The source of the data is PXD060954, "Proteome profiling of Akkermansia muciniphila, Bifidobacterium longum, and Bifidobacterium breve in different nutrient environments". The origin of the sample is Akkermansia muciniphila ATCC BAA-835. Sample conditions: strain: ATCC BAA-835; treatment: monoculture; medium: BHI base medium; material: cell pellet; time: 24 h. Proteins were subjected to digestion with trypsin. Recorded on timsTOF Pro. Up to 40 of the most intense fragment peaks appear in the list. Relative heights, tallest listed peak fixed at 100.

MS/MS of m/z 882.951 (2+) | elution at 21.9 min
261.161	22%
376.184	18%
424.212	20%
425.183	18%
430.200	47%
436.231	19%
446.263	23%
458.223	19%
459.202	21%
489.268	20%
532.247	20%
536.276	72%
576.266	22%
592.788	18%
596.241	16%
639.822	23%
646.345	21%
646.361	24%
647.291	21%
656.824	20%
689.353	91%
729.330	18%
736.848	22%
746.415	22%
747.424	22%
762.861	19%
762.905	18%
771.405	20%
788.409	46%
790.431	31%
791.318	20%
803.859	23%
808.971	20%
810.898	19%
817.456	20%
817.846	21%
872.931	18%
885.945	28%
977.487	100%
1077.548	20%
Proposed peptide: FLDAELVC(cam)APITYPR (secure)
Modifications: carbamidomethylation on C8 | Formula: C81H125N19O23S | Calculated monoisotopic mass: 1763.8916 Da | Matched intensity: 38% | Cleavages seen: 8 of 14 | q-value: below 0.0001 | Protein: Uncharacterized protein (Amuc_0349, B2UMY2) | Residues: 158-172 | Organism: Akkermansia muciniphila | Neutral mass: 1763.887 Da
Labelled peaks: {"261.161": "b2", "376.184": "b3", "536.276": "y4", "576.266": "b5", "689.353": "b6", "746.415": "y6", "788.409": "b7", "817.456": "y7", "977.487": "y8"}